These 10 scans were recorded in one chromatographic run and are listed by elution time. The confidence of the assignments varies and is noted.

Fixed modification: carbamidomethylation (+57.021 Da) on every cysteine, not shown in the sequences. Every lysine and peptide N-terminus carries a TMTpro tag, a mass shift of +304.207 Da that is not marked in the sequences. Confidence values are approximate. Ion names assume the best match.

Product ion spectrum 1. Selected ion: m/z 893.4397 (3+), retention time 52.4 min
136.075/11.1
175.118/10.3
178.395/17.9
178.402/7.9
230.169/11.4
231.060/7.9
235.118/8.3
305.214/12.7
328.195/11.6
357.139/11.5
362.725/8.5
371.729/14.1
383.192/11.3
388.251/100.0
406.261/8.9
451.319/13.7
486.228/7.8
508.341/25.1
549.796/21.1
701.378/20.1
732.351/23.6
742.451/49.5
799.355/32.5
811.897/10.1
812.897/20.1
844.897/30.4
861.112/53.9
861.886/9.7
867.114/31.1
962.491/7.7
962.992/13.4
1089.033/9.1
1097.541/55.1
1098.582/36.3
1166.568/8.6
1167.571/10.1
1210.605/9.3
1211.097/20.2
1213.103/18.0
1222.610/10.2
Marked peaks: 732.351 -> y(6) | 962.992 -> y(13)^2 13C | 305.214 -> cleaved tag | 136.075 -> immonium Y | 175.118 -> y(1) | 486.228 -> b(1) | 962.491 -> y(13)^2
Plausible peptides: {"T(ph)PGDFSYAYQKPEETTR": 0.85}
Monoisotopic mass: 2677.2922 Da
Matched intensity: 11%

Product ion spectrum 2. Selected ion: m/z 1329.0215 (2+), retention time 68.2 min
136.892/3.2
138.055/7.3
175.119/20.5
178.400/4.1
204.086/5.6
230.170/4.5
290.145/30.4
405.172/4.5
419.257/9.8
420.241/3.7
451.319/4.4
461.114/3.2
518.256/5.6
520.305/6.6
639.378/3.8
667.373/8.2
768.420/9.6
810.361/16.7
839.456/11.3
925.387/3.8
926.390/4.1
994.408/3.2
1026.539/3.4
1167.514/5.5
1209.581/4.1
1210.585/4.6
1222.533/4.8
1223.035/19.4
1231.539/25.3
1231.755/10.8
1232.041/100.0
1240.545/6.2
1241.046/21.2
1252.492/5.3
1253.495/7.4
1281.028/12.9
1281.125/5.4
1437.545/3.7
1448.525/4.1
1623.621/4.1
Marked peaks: 290.145 -> y(2) | 175.119 -> y(1) | 810.361 -> y(6) | 839.456 -> b(5) | 419.257 -> b(1) | 768.420 -> b(4) | 667.373 -> b(3) | 1253.495 -> y(10)-H3PO4 13C | 520.305 -> b(2) | 518.256 -> y(4) | 1252.492 -> y(10)-H3PO4 | 1210.585 -> b(8)-H3PO4 13C | 405.172 -> y(3) | 926.390 -> y(7) 13C | 1209.581 -> b(8)-H3PO4 | 925.387 -> y(7) | 639.378 -> a(3) | 994.408 -> y(8)-H3PO4
Plausible peptides: {"NTFTAWS(ph)DEES(ph)DYEIDDR": 0.99}
Monoisotopic mass: 2656.0216 Da
Matched intensity: 38%

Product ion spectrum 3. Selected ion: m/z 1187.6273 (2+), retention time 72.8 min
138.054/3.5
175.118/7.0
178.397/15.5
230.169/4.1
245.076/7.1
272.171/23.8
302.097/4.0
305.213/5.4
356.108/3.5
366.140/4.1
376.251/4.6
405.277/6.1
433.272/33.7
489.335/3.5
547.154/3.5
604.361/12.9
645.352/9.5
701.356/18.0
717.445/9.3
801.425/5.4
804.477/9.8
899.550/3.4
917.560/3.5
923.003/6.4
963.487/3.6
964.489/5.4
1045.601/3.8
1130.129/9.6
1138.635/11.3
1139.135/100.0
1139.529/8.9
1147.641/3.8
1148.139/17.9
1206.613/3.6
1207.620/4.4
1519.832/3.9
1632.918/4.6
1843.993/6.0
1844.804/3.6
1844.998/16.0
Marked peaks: 433.272 -> b(1) | 272.171 -> y(2) | 1138.635 -> prec-H3PO4^2 | 645.352 -> b(3) | 175.118 -> y(1) | 405.277 -> a(1) | 1843.993 -> y(15)-H3PO4 | 305.213 -> cleaved tag | 1045.601 -> y(8)-H3PO4
Plausible peptides: {"QPDISCILGTGGKS(ph)PR": 0.80, "QPDISCILGT(ph)GGKSPR": 0.05}
Positional isomers that this scan does not fully resolve.

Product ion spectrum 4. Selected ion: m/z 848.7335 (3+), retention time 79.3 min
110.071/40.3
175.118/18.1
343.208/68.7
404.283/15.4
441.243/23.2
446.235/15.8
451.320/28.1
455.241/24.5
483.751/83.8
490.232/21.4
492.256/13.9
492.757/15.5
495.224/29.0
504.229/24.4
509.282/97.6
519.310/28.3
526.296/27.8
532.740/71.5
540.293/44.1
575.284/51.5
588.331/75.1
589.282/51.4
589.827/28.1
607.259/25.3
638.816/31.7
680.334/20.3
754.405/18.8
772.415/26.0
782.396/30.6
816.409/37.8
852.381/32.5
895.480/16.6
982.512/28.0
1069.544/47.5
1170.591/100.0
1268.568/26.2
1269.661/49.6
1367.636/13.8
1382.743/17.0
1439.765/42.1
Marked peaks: 1170.591 -> y(11)-H3PO4 | 509.282 -> y(5)-H3PO4 | 483.751 -> b(7)-H3PO4^2 | 588.331 -> b(3)-H3PO4 | 532.740 -> b(7)^2 | 343.208 -> y(3) | 589.282 -> b(8)^2 | 1269.661 -> y(12)-H3PO4 | 1069.544 -> y(10)-H3PO4 | 540.293 -> b(8)-H3PO4^2 | 1439.765 -> y(14)-H3PO4 | 110.071 -> immonium H | 852.381 -> b(5)-H2O | 638.816 -> b(9)^2 | 782.396 -> y(7)-H3PO4 | 495.224 -> b(6)-H2O^2 | 519.310 -> b(2) | 589.827 -> b(9)-H3PO4^2 | 982.512 -> y(9)-H3PO4 | 1268.568 -> y(11) | 772.415 -> b(5)-H3PO4 | 607.259 -> y(5) | 455.241 -> b(6)-H3PO4^2 | 504.229 -> b(6)^2 | 680.334 -> b(10)-H2O^2 | 175.118 -> y(1) | 1382.743 -> y(13)-H3PO4 | 895.480 -> y(8)-H3PO4 | 404.283 -> b(1) | 492.256 -> int PSHGL | 1367.636 -> y(12)
Plausible peptides: {"VDS(ph)PSHGLVTSSLCIPS(ph)PAR": 0.99}
Monoisotopic mass: 2543.1817 Da
Matched intensity: 84%

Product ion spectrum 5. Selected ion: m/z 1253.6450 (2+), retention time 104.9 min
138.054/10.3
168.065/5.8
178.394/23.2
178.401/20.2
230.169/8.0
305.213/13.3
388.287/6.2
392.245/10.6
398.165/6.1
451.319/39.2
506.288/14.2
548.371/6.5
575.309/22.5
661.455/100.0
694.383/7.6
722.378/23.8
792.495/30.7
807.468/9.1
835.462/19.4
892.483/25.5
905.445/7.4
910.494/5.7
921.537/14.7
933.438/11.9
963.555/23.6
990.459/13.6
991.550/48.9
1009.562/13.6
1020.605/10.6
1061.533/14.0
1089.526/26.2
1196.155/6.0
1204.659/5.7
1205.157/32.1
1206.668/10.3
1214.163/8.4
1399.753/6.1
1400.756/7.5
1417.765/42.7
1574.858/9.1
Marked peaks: 661.455 -> y(3) | 991.550 -> b(7)-H3PO4 | 1417.765 -> y(10) | 451.319 -> y(1) | 792.495 -> y(4) | 1089.526 -> b(7) | 892.483 -> b(6)-H3PO4 | 722.378 -> b(4)-H3PO4 | 575.309 -> b(3)-H3PO4 | 835.462 -> b(5)-H3PO4 | 921.537 -> y(5) | 506.288 -> b(2) | 1061.533 -> a(7) | 990.459 -> b(6) | 305.213 -> cleaved tag | 933.438 -> b(5) | 392.245 -> b(1) | 1020.605 -> y(6) | 1206.668 -> y(8) | 1400.756 -> y(10)-H2O 13C | 905.445 -> a(5) | 398.165 -> int PNGE | 1399.753 -> y(10)-H2O | 1204.659 -> prec-H3PO4^2
Plausible peptides: {"SNS(ph)FIGVPNGEVEMPLK": 0.99}
Monoisotopic mass: 2505.2836 Da
Matched intensity: 73%

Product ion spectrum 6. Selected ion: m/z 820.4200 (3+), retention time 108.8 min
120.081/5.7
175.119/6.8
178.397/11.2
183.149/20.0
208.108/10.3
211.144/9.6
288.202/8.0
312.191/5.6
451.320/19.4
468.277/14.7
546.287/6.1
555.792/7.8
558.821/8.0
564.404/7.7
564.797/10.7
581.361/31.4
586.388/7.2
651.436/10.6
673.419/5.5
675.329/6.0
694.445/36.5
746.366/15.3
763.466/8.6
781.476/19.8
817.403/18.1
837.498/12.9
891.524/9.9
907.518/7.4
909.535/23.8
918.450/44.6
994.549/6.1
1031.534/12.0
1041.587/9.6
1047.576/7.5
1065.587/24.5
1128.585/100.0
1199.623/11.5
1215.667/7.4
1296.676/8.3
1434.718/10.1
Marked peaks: 1128.585 -> y(10) | 918.450 -> y(8) | 694.445 -> b(3) | 581.361 -> b(2) | 1065.587 -> b(7)-H3PO4 | 909.535 -> b(5) | 183.149 -> int PL-CO | 781.476 -> b(4) | 817.403 -> y(7) | 746.366 -> y(6) | 468.277 -> b(1) | 1031.534 -> y(9) | 1199.623 -> y(11) | 564.797 -> y(10)^2 | 891.524 -> b(5)-H2O | 211.144 -> int PL | 763.466 -> b(4)-H2O | 1296.676 -> y(12) | 288.202 -> y(2) | 555.792 -> y(10)-H2O^2 | 175.119 -> y(1) | 546.287 -> y(4) | 675.329 -> y(5) | 312.191 -> int PLT
Plausible peptides: {"YLLSQSS(ph)PAPLTAAEEELR": 0.80, "YLLSQS(ph)SPAPLTAAEEELR": 0.15}
Positional isomers that this scan does not fully resolve.

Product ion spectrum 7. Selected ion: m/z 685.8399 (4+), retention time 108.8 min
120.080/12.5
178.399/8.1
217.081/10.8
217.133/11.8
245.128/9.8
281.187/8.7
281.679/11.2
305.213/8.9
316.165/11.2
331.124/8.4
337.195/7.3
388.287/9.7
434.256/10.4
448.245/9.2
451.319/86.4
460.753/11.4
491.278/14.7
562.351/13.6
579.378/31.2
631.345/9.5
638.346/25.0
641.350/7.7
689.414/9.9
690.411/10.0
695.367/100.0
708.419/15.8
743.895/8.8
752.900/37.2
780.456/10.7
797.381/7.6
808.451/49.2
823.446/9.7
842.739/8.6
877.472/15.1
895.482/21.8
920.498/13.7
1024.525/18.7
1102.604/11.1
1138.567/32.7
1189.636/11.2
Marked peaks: 695.367 -> b(4) | 451.319 -> y(1) | 808.451 -> b(5) | 752.900 -> y(11)-H3PO4^2 | 1138.567 -> b(8) | 579.378 -> y(2) | 638.346 -> b(3) | 895.482 -> b(6) | 1024.525 -> b(7) | 708.419 -> y(3) | 877.472 -> b(6)-H2O | 491.278 -> b(2) | 920.498 -> y(5) | 562.351 -> y(2)-NH3 | 120.080 -> immonium F | 217.133 -> int PF-CO | 460.753 -> y(5)^2 | 281.679 -> y(2)-NH3^2 | 316.165 -> int PFA | 1189.636 -> y(8)-H3PO4 | 1102.604 -> y(7)-H3PO4 | 217.081 -> int SE | 780.456 -> a(5) | 434.256 -> b(1) | 690.411 -> y(3)-H2O | 245.128 -> int PF | 823.446 -> y(4) | 305.213 -> cleaved tag | 331.124 -> int SEN
Plausible peptides: {"EGFGLSENPFASLS(ph)PDEQK": 0.95, "EGFGLSENPFAS(ph)LSPDEQK": 0.05}
Positional isomers that this scan does not fully resolve.
Monoisotopic mass: 2739.3290 Da
Matched intensity: 87%

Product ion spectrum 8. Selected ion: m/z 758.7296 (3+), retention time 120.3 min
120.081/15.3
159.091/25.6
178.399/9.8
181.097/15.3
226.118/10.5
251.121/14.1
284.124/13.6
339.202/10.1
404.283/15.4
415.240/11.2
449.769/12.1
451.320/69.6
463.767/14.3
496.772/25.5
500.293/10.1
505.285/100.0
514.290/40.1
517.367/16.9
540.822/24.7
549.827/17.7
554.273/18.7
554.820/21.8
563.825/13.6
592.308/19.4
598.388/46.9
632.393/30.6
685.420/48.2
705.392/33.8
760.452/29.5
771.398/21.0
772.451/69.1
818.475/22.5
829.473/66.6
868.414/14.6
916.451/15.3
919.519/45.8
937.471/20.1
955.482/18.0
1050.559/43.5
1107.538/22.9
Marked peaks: 451.320 -> y(1) | 772.451 -> y(4) | 829.473 -> b(5)-H3PO4 | 685.420 -> y(3) | 598.388 -> y(2) | 919.519 -> y(5) | 1050.559 -> y(6) | 632.393 -> b(3) | 760.452 -> b(4) | 1107.538 -> b(7)-H2O | 517.367 -> b(2) | 404.283 -> b(1) | 120.081 -> immonium F
Plausible peptides: {"VLDQS(ph)PTVMFSSFK": 0.99}
Monoisotopic mass: 2273.1664 Da
Matched intensity: 48%

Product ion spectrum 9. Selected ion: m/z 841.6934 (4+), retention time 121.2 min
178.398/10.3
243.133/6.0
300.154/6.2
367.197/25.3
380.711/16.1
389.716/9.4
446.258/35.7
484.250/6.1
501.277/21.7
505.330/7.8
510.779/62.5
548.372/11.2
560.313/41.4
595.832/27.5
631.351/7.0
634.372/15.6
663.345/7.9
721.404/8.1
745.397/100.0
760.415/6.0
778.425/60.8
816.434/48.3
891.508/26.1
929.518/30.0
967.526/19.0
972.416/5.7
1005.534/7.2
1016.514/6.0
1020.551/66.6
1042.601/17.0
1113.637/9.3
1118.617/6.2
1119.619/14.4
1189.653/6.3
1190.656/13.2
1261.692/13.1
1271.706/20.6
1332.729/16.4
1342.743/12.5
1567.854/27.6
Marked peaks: 745.397 -> y(6) | 1020.551 -> b(7) | 778.425 -> b(5) | 816.434 -> y(7) | 929.518 -> y(8) | 1567.854 -> y(15) | 891.508 -> b(6) | 501.277 -> y(4) | 1271.706 -> y(12) | 967.526 -> y(19)-H3PO4^2 | 1042.601 -> y(9) | 1332.729 -> b(11) | 634.372 -> b(3) | 1119.619 -> b(8) | 1190.656 -> b(9) | 1261.692 -> b(10) | 1342.743 -> y(13) | 1113.637 -> y(10) | 721.404 -> b(4) | 505.330 -> b(2) | 300.154 -> int GLE | 484.250 -> y(4)-NH3 | 1016.514 -> y(19)^2 | 243.133 -> int LE | 760.415 -> b(5)-H2O
Plausible peptides: {"TVESGLEVAAAPSVT(ph)PQAGTALLAPFPTQR": 0.60, "TVESGLEVAAAPS(ph)VTPQAGTALLAPFPTQR": 0.40}
Positional isomers that this scan does not fully resolve.

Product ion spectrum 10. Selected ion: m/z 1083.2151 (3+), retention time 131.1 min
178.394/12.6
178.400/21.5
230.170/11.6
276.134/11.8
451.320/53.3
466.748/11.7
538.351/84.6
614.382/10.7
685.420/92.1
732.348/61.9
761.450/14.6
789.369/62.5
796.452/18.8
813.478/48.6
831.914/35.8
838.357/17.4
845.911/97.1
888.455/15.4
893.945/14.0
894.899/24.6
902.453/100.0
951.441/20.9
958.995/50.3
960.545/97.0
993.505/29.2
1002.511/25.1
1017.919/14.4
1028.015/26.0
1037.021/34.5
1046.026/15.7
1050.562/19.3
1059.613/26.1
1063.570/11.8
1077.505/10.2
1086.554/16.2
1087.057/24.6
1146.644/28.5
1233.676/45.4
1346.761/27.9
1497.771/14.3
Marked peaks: 902.453 -> b(13)-H3PO4^2 | 845.911 -> b(12)-H3PO4^2 | 960.545 -> y(5) | 685.420 -> y(3) | 538.351 -> y(2) | 789.369 -> b(11)-H3PO4^2 | 732.348 -> b(10)-H3PO4^2 | 451.320 -> y(1) | 958.995 -> b(14)-H3PO4^2 | 813.478 -> y(4) | 1233.676 -> y(8) | 1146.644 -> y(7) | 1346.761 -> y(9) | 1059.613 -> y(6) | 1002.511 -> b(15)-H3PO4^2 | 894.899 -> b(12)^2 | 951.441 -> b(13)^2 | 1050.562 -> prec-H3PO4^3 | 796.452 -> y(4)-NH3 | 838.357 -> b(11)^2 | 1046.026 -> b(16)-H3PO4^2 | 276.134 -> int FQ | 466.748 -> b(5)-H3PO4^2
Plausible peptides: {"T(ph)WSRDEVMGDNLLLSSVFQFSK": 0.50, "TWS(ph)RDEVMGDNLLLSSVFQFSK": 0.45}
Positional isomers that this scan does not fully resolve.

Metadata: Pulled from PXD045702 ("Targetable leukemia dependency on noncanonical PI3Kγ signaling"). Sample species: Homo sapiens. For digestion, trypsin was used. Instrument: Orbitrap Fusion Lumos, HCD.